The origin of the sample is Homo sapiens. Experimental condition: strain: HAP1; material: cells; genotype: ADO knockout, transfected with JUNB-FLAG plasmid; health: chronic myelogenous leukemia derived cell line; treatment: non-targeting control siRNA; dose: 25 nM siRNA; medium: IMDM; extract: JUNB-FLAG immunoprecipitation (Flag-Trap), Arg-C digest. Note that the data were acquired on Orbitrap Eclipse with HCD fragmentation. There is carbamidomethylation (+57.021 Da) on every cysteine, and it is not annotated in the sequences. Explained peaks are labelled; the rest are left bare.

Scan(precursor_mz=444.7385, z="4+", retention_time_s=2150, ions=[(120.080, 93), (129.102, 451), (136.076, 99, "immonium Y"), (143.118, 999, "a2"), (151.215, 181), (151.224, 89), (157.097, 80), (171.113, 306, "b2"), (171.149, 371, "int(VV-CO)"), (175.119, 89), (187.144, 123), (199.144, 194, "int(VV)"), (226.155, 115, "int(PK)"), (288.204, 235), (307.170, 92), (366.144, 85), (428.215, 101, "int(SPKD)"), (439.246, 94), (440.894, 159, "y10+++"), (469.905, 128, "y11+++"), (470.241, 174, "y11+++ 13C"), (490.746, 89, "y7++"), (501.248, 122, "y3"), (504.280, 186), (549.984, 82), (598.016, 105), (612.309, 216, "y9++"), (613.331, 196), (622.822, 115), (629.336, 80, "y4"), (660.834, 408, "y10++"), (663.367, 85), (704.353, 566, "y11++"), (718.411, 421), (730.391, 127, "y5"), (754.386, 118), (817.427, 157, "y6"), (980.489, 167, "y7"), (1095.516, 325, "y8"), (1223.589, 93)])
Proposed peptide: GLVVSPKDYSTKYRY
Probability: 0.99
PTMs: none; Error: -0.3 ppm; Bonds covered: 10 of 14; Protein: Thioredoxin-like protein 4A (TXNL4A, P83876); Position in protein: 128-142; Species: Homo sapiens; Order not fixed by the main ion series: G1-L2, Y13-Y15